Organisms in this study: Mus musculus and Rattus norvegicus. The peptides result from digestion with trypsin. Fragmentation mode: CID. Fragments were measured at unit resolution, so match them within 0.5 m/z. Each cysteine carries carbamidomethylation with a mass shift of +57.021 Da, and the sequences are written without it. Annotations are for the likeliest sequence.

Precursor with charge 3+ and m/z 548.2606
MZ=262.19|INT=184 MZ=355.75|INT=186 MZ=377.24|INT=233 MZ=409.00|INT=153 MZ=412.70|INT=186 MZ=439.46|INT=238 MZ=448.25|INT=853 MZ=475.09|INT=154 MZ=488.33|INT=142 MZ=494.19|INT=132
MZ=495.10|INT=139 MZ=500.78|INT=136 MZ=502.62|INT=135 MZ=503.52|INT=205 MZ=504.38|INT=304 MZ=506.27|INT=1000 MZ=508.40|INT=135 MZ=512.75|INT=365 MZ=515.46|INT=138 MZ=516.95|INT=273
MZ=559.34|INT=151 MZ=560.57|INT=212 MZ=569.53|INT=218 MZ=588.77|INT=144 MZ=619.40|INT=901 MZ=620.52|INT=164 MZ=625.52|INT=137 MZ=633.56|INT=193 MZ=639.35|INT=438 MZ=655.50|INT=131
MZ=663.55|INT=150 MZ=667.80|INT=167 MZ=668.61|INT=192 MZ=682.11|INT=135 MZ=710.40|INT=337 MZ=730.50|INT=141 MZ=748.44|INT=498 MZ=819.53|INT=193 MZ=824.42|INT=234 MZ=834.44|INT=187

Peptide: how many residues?
15 residues.

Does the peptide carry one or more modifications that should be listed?
None.

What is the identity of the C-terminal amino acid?
Arginine [R].

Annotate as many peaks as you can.
262.19 -> y2, 377.24 -> y3, 506.27 -> y4, 619.40 -> y5, 748.44 -> y6, 819.53 -> y7, 559.34 -> y10++, 639.35 -> b6, 710.40 -> b7, 355.75 -> b7++, 824.42 -> b8, 412.70 -> b8++, 448.25 -> b9++, 512.75 -> b10++, 569.53 -> b11++, 439.46 -> b9-H2O++, 620.52 -> y5 iso1

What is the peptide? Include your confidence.
HSDVSLANAELEDSR
Chance of being right: 0.99